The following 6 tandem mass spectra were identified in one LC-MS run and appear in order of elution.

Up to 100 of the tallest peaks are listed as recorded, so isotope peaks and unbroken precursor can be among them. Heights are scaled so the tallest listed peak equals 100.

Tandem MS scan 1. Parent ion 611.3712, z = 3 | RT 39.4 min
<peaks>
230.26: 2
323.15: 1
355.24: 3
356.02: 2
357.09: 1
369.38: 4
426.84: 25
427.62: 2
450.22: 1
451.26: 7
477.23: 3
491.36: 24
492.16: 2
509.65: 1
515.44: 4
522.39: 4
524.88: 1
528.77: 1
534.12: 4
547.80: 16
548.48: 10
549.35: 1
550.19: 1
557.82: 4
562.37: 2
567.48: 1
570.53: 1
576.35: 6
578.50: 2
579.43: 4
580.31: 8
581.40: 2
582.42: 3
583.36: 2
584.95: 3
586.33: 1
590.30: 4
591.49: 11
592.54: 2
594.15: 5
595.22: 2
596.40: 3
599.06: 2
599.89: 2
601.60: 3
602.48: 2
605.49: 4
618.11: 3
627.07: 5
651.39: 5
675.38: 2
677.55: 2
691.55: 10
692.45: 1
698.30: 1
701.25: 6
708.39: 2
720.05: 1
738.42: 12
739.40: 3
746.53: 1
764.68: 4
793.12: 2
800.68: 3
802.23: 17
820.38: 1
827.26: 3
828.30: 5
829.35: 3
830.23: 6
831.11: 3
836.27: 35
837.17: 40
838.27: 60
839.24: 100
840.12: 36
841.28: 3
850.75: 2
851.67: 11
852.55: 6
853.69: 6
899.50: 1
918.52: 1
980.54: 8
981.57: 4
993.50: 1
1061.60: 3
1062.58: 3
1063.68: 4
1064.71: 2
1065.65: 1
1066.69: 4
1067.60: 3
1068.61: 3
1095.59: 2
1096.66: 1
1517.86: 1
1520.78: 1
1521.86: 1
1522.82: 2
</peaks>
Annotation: b1++ at 369.38; y1+ at 451.26; b4++ at 547.80; y7++ at 548.48; y2+ at 580.31; y2+ isotope at 581.40; b5++ at 591.49; b6++ at 627.07; y3+ at 651.39; b7++ at 691.55; y4+ at 738.42; y4+ isotope at 739.40; y5+ at 851.67; y6+ at 980.54; y7+ at 1095.59; y7+ isotope at 1096.66
Rank 1: (tmtpro)-K(tmtpro)DEISAEK(tmtpro) [confident]
Mods: a TMTpro tag on the N-terminus, a TMTpro tag on K1 and a TMTpro tag on K8; Monoisotopic mass: 1831.0873 Da; Precursor mass error: +2.5 ppm; Organism: Homo sapiens

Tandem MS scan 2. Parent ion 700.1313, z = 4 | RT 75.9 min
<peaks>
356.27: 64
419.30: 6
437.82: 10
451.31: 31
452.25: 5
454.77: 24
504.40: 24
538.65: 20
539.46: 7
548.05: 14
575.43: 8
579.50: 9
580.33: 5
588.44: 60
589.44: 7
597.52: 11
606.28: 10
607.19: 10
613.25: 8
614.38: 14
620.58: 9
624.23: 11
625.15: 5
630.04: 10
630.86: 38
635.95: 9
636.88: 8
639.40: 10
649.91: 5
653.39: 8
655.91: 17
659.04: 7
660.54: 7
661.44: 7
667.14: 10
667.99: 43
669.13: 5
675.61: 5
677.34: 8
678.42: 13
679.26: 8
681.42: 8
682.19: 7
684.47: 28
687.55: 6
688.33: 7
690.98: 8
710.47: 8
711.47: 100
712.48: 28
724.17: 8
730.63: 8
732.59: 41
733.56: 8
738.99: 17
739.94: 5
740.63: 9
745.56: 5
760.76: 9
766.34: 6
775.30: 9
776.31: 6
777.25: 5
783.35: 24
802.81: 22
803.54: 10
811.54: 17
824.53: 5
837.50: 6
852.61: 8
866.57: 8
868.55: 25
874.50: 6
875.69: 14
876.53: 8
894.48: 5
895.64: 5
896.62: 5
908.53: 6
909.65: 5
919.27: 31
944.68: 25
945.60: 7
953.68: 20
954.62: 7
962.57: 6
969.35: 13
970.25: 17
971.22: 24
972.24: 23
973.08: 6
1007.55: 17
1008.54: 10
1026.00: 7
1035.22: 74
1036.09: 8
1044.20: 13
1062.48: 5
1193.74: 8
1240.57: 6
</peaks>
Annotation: y3++ at 356.27; y4++ at 437.82; y1+ at 451.31; y1+ isotope at 452.25; y2+ at 614.38; y8++ at 639.40; b3+ at 653.39; b10++ at 661.44; y9++ at 667.99; y3+ at 711.47; y3+ isotope at 712.48; b12++ at 732.59; y11++ at 738.99; b4+ at 766.34; y12++ or b14-H2O++ at 802.81; b14++ at 811.54; b5+ at 837.50; y13++ at 852.61; y4+ at 874.50; b15++ at 875.69; b6+ at 908.53; b16++ at 919.27; b17-H2O++ at 953.68; b17++ at 962.57; b7+ at 1007.55; b7+ isotope at 1008.54; b18-H2O++ at 1035.22; b18++ at 1044.20; b9+ at 1193.74
Rank 1: (tmtpro)-SNFIAAVSVQAAGTQSSYPYK(tmtpro) [confident]
Mods: a TMTpro tag on the N-terminus and a TMTpro tag on K21; Monoisotopic mass: 2796.4943 Da; Precursor mass error: +0.6 ppm; Organism: Homo sapiens

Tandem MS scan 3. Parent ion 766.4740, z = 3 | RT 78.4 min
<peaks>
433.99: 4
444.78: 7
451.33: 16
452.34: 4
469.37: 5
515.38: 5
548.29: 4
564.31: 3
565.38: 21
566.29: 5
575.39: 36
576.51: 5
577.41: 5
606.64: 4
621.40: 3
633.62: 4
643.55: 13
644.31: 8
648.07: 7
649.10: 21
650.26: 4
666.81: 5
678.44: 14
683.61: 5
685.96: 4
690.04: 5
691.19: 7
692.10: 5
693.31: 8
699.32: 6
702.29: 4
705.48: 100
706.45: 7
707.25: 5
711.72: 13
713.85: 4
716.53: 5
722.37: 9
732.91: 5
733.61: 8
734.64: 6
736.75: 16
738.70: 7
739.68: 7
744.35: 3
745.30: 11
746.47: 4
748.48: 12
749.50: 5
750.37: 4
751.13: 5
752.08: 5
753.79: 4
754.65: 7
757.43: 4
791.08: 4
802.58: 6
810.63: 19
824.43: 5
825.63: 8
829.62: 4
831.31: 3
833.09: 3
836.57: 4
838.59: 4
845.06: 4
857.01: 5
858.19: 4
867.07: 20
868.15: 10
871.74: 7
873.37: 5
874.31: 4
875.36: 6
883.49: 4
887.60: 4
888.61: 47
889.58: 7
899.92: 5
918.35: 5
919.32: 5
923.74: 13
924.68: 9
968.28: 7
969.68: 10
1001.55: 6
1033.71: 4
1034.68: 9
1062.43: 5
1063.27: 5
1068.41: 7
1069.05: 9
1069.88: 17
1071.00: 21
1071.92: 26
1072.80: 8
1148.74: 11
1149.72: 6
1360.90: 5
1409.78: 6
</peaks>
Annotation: y1+ at 451.33; y1+ isotope at 452.34; y2+ at 565.38; y2+ isotope at 566.29; b6++ at 649.10; y3+ at 678.44; b7++ at 705.48; y10++ at 716.53; b9++ at 810.63; a2+ at 838.59; b10++ at 867.07; y5+ at 888.61; y5+ isotope at 889.58; b4+ at 1034.68; y7+ at 1148.74; y9+ at 1360.90; b7+ at 1409.78
Rank 1: (tmtpro)-EK(tmtpro)APDFLPLLNK(tmtpro) [confident]
Mods: a TMTpro tag on the N-terminus, a TMTpro tag on K2 and a TMTpro tag on K12; Monoisotopic mass: 2296.3976 Da; Precursor mass error: +1.1 ppm; Organism: Homo sapiens

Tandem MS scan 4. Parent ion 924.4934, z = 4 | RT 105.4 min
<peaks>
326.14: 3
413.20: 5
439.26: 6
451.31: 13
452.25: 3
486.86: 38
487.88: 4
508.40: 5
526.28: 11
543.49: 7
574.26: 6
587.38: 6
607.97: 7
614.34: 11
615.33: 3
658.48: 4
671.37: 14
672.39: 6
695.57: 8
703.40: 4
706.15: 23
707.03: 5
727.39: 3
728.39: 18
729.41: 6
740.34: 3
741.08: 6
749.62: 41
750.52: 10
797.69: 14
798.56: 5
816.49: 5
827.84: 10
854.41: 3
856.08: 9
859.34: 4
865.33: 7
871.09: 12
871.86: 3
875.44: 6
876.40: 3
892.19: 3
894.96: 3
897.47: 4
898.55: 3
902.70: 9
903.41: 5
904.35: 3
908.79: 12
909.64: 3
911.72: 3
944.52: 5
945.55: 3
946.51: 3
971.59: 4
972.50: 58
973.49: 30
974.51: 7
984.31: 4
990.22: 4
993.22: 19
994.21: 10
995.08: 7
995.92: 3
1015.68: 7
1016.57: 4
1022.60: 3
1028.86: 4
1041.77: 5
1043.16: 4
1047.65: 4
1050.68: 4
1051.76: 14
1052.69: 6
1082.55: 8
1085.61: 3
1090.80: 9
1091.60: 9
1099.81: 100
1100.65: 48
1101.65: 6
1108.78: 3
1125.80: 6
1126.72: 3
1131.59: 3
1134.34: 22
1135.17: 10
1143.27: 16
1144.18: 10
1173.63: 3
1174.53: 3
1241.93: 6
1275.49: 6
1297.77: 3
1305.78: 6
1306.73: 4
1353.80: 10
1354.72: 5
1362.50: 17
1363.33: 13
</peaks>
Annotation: y1+ at 451.31; y1+ isotope at 452.25; y6++ at 486.86; b3+ at 574.26; y2+ at 614.34; y2+ isotope at 615.33; y3+ at 671.37; y3+ isotope at 672.39; b4+ at 703.40; y10++ at 706.15; y4+ at 728.39; y4+ isotope at 729.41; y11++ at 749.62; b5+ at 816.49; y13++ at 856.08; y5+ at 875.44; y5+ isotope at 876.40; b14-H2O++ at 902.70; b6+ at 944.52; b6+ isotope at 945.55; y6+ at 972.50; y6+ isotope at 973.49; b15++ at 993.22; b7+ at 1015.68; b7+ isotope at 1016.57; y16++ at 1051.76; y7+ at 1085.61; b17-H2O++ at 1090.80; b17++ at 1099.81; b18-H2O++ at 1134.34; b18++ at 1143.27; b9+ at 1173.63; b22++ at 1362.50
Rank 1: (tmtpro)-VVAELQAGTC(cam)FINNYNVSPVELPFGGYK(tmtpro) [confident]
Mods: a TMTpro tag on the N-terminus, carbamidomethylation on C10 and a TMTpro tag on K28; Monoisotopic mass: 3693.9362 Da; Precursor mass error: +2.2 ppm; Organism: Homo sapiens

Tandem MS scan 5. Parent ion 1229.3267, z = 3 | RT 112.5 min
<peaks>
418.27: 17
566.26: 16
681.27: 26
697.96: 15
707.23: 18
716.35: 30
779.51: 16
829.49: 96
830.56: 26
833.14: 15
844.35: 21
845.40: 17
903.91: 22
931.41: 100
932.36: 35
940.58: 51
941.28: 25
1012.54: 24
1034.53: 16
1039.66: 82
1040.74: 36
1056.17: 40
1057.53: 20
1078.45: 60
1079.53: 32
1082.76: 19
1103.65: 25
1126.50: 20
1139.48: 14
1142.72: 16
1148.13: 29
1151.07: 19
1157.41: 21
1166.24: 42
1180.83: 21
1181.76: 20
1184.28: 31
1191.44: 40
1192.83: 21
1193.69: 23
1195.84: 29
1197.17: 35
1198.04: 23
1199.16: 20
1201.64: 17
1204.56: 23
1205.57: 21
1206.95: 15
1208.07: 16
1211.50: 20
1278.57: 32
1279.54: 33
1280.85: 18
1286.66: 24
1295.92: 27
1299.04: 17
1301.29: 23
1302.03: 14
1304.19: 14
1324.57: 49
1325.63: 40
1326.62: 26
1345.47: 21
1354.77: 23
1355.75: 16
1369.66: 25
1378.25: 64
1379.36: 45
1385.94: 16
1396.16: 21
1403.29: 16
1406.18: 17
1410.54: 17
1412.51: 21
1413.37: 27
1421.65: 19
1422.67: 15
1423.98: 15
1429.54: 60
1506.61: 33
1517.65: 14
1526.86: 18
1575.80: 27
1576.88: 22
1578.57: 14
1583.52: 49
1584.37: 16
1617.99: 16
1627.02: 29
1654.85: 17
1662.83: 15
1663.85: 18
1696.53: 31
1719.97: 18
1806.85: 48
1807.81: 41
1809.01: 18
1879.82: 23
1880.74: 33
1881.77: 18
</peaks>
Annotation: b1+ at 418.27; y2+ at 566.26; y3+ at 681.27; b4+ at 716.35; b5+ at 829.49; b5+ isotope at 830.56; y4+ at 844.35; b15++ at 903.91; y5+ at 931.41; y5+ isotope at 932.36; y13++ at 940.58; y15++ at 1012.54; b7+ at 1039.66; b7+ isotope at 1040.74; y16++ at 1056.17; y6+ at 1078.45; y6+ isotope at 1079.53; b8+ at 1126.50; b19++ at 1148.13; y7+ at 1191.44; b20++ at 1204.56; y8+ at 1278.57; y20++ at 1280.85; y21++ at 1324.57; b23++ at 1378.25; b24++ at 1421.65; y23++ at 1429.54; y10+ at 1506.61; b12+ at 1575.80; b12+ isotope at 1576.88; y26++ at 1578.57; b13+ at 1662.83; b13+ isotope at 1663.85; b14+ at 1719.97; b15+ at 1806.85; b15+ isotope at 1807.81; y13+ at 1879.82; y13+ isotope at 1880.74
Rank 1: (tmtpro)-LLGQLPISAQSYSGSPYLDLSLFSYDDK(tmtpro) [confident]
Mods: a TMTpro tag on the N-terminus and a TMTpro tag on K28; Monoisotopic mass: 3684.9424 Da; Precursor mass error: +4.3 ppm; Organism: Homo sapiens

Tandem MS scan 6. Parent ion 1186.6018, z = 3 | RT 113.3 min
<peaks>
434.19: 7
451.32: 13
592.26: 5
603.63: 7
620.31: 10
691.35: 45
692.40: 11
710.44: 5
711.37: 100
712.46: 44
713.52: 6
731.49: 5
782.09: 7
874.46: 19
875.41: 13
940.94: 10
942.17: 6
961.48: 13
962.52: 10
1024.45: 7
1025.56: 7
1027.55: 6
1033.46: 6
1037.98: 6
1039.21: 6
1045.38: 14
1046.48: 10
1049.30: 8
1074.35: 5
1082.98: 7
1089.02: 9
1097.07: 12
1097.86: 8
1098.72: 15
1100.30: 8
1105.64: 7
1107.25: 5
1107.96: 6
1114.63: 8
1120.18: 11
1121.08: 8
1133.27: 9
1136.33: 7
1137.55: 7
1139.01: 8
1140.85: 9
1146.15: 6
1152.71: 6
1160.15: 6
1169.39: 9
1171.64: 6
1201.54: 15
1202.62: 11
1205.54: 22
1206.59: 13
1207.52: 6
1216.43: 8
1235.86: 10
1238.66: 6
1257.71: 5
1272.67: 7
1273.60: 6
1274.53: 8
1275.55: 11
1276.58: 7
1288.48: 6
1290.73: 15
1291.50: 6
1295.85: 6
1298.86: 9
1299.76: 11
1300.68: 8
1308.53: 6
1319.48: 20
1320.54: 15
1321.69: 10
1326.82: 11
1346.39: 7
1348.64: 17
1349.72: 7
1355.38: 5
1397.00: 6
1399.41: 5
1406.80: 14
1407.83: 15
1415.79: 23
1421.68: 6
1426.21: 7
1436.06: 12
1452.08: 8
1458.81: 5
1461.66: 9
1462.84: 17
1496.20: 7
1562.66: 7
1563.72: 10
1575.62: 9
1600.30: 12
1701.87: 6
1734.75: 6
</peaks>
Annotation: b1+ at 434.19; y1+ at 451.32; a2+ at 592.26; b2+ at 620.31; b3+ at 691.35; b3+ isotope at 692.40; y3+ at 711.37; y3+ isotope at 712.46; y4+ at 874.46; y4+ isotope at 875.41; y5+ at 961.48; y5+ isotope at 962.52; b7+ at 1045.38; b7+ isotope at 1046.48; y16++ at 1105.64; b18++ at 1120.18; b9+ at 1201.54; b9+ isotope at 1202.62; y7+ at 1205.54; y7+ isotope at 1206.59; b10+ at 1348.64; b10+ isotope at 1349.72; b11+ at 1461.66; b14+ at 1734.75
Rank 1: (tmtpro)-EWAPGAEGVFLTGDFNGWNPFSYPYK(tmtpro) [probable]
Mods: a TMTpro tag on the N-terminus and a TMTpro tag on K26; Monoisotopic mass: 3556.7589 Da; Precursor mass error: +6.9 ppm; Organism: Homo sapiens

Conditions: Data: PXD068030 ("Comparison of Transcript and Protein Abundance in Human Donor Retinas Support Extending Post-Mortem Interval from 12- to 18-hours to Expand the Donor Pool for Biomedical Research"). Derived from Homo sapiens. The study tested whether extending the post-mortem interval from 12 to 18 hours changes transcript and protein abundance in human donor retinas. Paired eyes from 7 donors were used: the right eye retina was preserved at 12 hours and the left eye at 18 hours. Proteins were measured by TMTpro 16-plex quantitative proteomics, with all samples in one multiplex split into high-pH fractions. Conditions of this sample: material: retina (macular punch inferior to fovea); mixed in multiplex: post-mortem interval 12 h and 18 h, 7 donors; fraction: high pH fraction 34% acetonitrile. Proteins were proteolysed with trypsin. For these measurements the instrument was Orbitrap Eclipse and fragmentation was done by CID. Fragments were measured at unit resolution, so match them within 0.5 m/z.